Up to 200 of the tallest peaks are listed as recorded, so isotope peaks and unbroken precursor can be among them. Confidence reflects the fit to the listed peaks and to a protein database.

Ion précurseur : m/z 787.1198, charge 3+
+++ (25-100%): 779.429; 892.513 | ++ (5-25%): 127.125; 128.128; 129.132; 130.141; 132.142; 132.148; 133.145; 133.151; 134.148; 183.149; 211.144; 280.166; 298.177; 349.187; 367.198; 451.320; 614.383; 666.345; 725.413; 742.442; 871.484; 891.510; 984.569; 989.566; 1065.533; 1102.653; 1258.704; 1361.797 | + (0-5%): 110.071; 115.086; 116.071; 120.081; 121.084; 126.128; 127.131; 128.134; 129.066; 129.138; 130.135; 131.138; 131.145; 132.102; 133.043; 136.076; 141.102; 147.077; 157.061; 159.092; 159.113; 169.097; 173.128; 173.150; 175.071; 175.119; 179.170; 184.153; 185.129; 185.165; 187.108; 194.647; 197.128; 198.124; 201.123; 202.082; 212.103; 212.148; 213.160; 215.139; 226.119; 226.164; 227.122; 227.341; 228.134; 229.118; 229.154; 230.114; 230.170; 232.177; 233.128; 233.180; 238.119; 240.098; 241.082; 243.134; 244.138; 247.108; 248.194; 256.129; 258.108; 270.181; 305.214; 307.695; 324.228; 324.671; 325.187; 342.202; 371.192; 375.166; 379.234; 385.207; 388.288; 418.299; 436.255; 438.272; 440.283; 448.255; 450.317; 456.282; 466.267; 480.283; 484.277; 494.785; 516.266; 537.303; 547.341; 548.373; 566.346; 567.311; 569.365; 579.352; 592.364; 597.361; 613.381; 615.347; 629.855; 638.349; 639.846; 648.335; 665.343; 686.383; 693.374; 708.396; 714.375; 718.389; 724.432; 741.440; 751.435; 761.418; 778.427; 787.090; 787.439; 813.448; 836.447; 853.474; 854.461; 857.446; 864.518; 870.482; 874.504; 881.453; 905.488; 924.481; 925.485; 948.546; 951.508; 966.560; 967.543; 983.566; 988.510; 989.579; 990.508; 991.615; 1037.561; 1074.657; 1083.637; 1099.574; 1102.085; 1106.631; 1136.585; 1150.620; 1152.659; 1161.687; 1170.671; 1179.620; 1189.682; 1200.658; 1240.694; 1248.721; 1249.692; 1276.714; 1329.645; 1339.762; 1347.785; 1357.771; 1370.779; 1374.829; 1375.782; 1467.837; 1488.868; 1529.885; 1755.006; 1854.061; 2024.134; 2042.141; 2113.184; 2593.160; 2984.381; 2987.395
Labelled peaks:
tag reporter 126.128
tag reporter 127.125
tag reporter 127.131
tag reporter 128.128
tag reporter 128.134
tag reporter 129.132
tag reporter 129.138
tag reporter 130.135
tag reporter 130.141
tag reporter 131.138
tag reporter 131.145
tag reporter 132.142
tag reporter 132.148
tag reporter 133.145
tag reporter 133.151
tag reporter 134.148
immonium Y 136.076
internal SS-28 147.077
internal SS-18 157.061
internal SV-28 159.113
internal SV-18 169.097
internal LS-28 173.128
internal SS 175.071
internal LP-28 183.149
internal LP-28 M+1 184.153
internal VL-28 185.165
internal SV 187.108
internal LS 201.123
internal LP 211.144
internal LP M+1 212.148
internal VL 213.160
internal EL-28 215.139
y1^2+ 226.164
internal EQ-28 230.114
internal EQ-18 240.098
internal EL 243.134
internal EL M+1 244.138
internal EQ 258.108
internal PLS-18 280.166
internal PLS 298.177
intact tag 305.214
y2^2+ 307.695
internal LLP 324.228
internal VLE 342.202
internal LEQ 371.192
internal PLSS 385.207
b1 436.255
y1 451.320
y5-17^2+ 484.277
b2 537.303
y2-17 597.361
y2 614.383
a3 638.349
b3-18 648.335
b3 666.345
y3-18 724.432
y3-17 725.413
y3 742.442
a4 751.435
b4-18 761.418
b4 779.429
y4-18 853.474
y4-17 854.461
a5 864.518
y4 871.484
b5-18 874.504
b5 892.513
y5-18 966.560
y5-17 967.543
y5 984.569
b6 989.566
a7 1074.657
y6 1083.637
b7 1102.653
y7-18 1152.659
a8 1161.687
y7 1170.671
b8 1189.682
a9 1248.721
b9-18 1258.704
b9 1276.714
a10 1347.785
b10-18 1357.771
y9 1370.779
b10 1375.782
y10 1467.837
b11 1488.868
Matches:
- [TMTpro]-MTELLPLSSVLEQYK[TMTpro] (confidence 0.99)
Modified residues: a TMTpro tag on the N-terminus and a TMTpro tag on K15 | Molecular formula: C95[13C]14H181N19[15N]4O31S | Precursor mass error: +0.4 ppm | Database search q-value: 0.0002 | From protein: Noelin-2 (Olfm2, Q568Y7) | Protein positions: 150-164 | Organism: Rattus norvegicus | Precursor neutral mass: 2358.338 Da

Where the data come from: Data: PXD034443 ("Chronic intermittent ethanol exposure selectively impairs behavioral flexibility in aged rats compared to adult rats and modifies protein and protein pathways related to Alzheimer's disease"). Organism of origin: Rattus norvegicus. Experimental condition: material: hippocampus; time: young adult (8 weeks old at start); tmt mix: ethanol gavage and water gavage rats; fraction: 16. Proteins were proteolysed with trypsin. MS/MS acquired on Q Exactive HF.